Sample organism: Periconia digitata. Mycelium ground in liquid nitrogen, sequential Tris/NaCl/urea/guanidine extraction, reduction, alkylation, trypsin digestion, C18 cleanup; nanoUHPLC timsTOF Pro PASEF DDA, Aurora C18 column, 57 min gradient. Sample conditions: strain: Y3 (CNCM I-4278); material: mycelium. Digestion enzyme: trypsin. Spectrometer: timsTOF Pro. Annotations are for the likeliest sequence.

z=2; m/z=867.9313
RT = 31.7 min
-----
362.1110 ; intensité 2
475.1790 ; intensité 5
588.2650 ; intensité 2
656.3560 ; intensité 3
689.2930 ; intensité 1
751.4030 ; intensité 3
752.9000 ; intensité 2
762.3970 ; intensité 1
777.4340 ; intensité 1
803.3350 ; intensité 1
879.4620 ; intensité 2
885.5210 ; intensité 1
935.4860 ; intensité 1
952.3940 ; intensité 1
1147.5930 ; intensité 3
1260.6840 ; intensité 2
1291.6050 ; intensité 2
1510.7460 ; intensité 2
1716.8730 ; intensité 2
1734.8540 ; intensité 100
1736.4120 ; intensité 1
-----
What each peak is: y6 656.3560 | y10 1147.5930 | y11 1260.6840 | y13++ 752.9000 | b4 475.1790 | b5 588.2650 | p 1734.8540
Candidate: DDMIITDFKPDPTVK (probable, 90%)
Calculated mass: 1733.8546 Da | Precursor mass error: -3.8 ppm | Share of listed intensity explained: 84% | Backbone bonds with an ion: 4 of 14 | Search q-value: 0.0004 | Source protein: Ubiquitin-activating enzyme E1 1 (PDIGIT_LOCUS1867, A0A9W4U4U1) | Specificity: one end was not made by the enzyme | Order not fixed by the main ion series: M3-I4, T6-K9, P10-K15